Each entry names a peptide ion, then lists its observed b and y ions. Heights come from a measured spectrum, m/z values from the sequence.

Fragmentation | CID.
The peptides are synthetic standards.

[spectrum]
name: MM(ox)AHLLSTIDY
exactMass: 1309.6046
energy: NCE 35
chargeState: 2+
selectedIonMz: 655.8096
m/z	I	assignment
279.083	4	b2
297.108	24	y2
410.192	6	y3
451.217	4	b8^2
507.759	9	b9^2
511.240	4	y4
565.273	100	b10^2
590.289	2	y10^2
598.272	13	y5
600.263	4	b5
711.356	2	y6
713.347	32	b6
800.379	12	b7
901.427	16	b8
1014.511	42	b9
1032.536	2	y9
1129.538	11	b10

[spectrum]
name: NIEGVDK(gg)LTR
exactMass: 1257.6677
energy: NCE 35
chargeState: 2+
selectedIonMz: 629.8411
m/z	I	assignment
228.134	17	b2
276.167	22	y2
357.177	38	b3
373.711	3	y5^2
389.251	14	y3
414.198	9	b4
423.246	3	y6^2
435.719	2	b7^2
451.756	5	y7^2
516.278	36	y8^2
572.820	35	y9^2
746.416	47	y5
845.484	13	y6
870.432	4	b7
902.505	100	y7
983.516	21	b8
1031.548	29	y8
1084.563	16	b9

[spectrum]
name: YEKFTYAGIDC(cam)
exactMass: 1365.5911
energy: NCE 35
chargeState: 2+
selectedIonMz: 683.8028
m/z	I	assignment
293.113	17	b2
294.075	100	y2
335.166	6	b5^2
407.159	4	y3
421.208	12	b3
452.216	8	b7^2
464.181	35	y4
480.727	18	b8^2
535.218	44	y5
537.750	7	y9^2
568.277	32	b4
594.782	13	b10^2
602.271	7	y10^2
669.324	83	b5
698.281	19	y6
799.329	20	y7
832.388	54	b6
903.425	33	b7
946.398	17	y8
960.446	9	b8
1073.530	55	b9
1074.492	63	y9
1188.557	21	b10

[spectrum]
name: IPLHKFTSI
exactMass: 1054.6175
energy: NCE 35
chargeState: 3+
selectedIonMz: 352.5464
m/z	I	assignment
132.102	1	y1
211.144	1	b2
366.706	2	y6^2
423.248	6	y7^2
462.769	11	b8^2
471.774	100	y8^2
732.404	1	y6

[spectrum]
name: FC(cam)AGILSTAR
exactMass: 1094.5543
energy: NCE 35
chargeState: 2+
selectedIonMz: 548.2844
m/z	I	assignment
175.119	3	y1
246.156	3	y2
308.106	34	b2
330.706	2	y6^2
347.204	7	y3
379.143	13	b3
434.236	30	y4
436.165	7	b4
474.750	11	y9^2
660.404	10	y6
662.333	16	b6
717.425	44	y7
749.365	3	b7
788.462	100	y8
948.493	2	y9

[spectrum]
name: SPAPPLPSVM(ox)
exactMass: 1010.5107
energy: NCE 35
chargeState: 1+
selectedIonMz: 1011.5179
m/z	I	assignment
449.206	21	y4
563.319	21	b6
659.343	4	y6
660.372	2	b7
747.404	3	b8
756.396	100	y7
827.433	16	y8
846.472	27	b9

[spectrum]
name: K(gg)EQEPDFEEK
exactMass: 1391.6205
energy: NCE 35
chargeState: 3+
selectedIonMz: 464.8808
m/z	I	assignment
250.627	3	b3^2
276.155	7	y2
315.148	25	b4^2
363.674	5	b5^2
372.188	8	b2
382.677	100	y6^2
405.198	5	y3
421.188	10	b6^2
447.198	11	y7^2
494.722	4	b7^2
500.246	11	b3
511.227	6	y8^2
552.266	14	y4
559.243	2	b8^2
575.749	3	y9^2
623.765	2	b9^2
629.289	39	b4
667.293	7	y5
764.346	33	y6
841.369	1	b6
893.389	1	y7

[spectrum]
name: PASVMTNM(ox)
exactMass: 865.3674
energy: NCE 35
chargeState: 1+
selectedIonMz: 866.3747
m/z	I	assignment
256.129	4	b3
280.096	14	y2
355.198	18	b4
381.144	33	y3
486.238	54	b5
512.184	96	y4
587.286	40	b6
611.253	23	y5
698.285	27	y6
701.329	100	b7
769.322	4	y7

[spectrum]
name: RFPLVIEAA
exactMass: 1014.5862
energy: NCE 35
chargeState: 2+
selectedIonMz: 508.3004
m/z	I	assignment
161.092	2	y2
290.135	3	y3
363.737	1	b6^2
403.219	5	y4
428.258	16	b7^2
463.777	100	b8^2
613.382	9	b5
712.424	1	y7
726.466	9	b6
855.509	10	b7

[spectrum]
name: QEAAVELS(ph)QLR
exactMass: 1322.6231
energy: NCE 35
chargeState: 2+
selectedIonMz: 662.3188
m/z	I	assignment
258.108	16	b2
288.203	12	y2
329.146	13	b3
400.183	25	b4
413.197	12	y6^2
416.262	14	y3
462.731	8	y7^2
498.250	27	y8^2
499.251	37	b5
533.768	18	y9^2
583.260	73	y4
598.290	100	y10^2
628.294	18	b6
696.344	46	y5
741.378	13	b7
825.387	44	y6
908.376	4	b8
924.455	59	y7
995.492	12	y8
1036.435	2	b9
1066.529	18	y9
1149.519	11	b10
1195.572	6	y10

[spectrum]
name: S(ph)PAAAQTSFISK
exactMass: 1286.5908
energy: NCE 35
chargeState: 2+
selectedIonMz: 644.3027
m/z	I	assignment
234.145	11	y2
265.058	16	b2
336.096	32	b3
347.229	10	y3
407.133	28	b4
441.240	4	y8^2
476.759	3	y9^2
478.170	9	b5
494.297	15	y4
512.277	17	y10^2
560.803	10	y11^2
581.329	18	y5
606.228	3	b6
682.377	26	y6
707.276	3	b7
794.308	2	b8
810.436	43	y7
881.473	100	y8
941.376	3	b9
952.510	73	y9
1023.547	8	y10
1054.460	9	b10
1141.493	3	b11

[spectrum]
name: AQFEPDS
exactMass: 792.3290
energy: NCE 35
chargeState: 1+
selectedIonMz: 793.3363
m/z	I	assignment
318.130	51	y3
347.171	13	b3
447.172	8	y4
476.214	100	b4
573.267	4	b5
594.241	23	y5
688.294	15	b6
722.299	1	y6

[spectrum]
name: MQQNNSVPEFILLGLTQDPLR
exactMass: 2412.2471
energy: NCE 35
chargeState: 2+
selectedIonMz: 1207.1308
m/z	I	assignment
385.256	4	y3
500.283	3	y4
619.877	1	y11^2
628.341	2	y5
703.283	2	b6
729.389	11	y6
802.351	8	b7
842.473	4	y7
899.495	34	y8
1012.579	15	y9
1013.552	7	y18^2
1028.447	2	b9
1077.581	4	y19^2
1125.663	23	y10
1141.611	2	y20^2
1175.515	4	b10
1238.747	6	y11
1288.599	5	b11
1385.815	7	y12
1401.683	4	b12
1514.858	9	y13
1571.789	2	b14
1611.911	100	y14
1684.873	3	b15
1710.979	5	y15
1798.011	2	y16
1913.979	3	b17

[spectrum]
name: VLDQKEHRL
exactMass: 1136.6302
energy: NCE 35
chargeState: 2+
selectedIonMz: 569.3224
m/z	I	assignment
213.160	14	b2
288.203	15	y2
328.187	5	b3
341.703	8	y5^2
357.195	1	b6^2
405.733	27	y6^2
425.262	76	y3
456.245	10	b4
463.246	100	y7^2
503.775	72	b8^2
519.788	37	y8^2
554.305	62	y4
584.340	10	b5
682.399	28	y5
713.383	29	b6
810.458	24	y6
850.442	10	b7
925.485	38	y7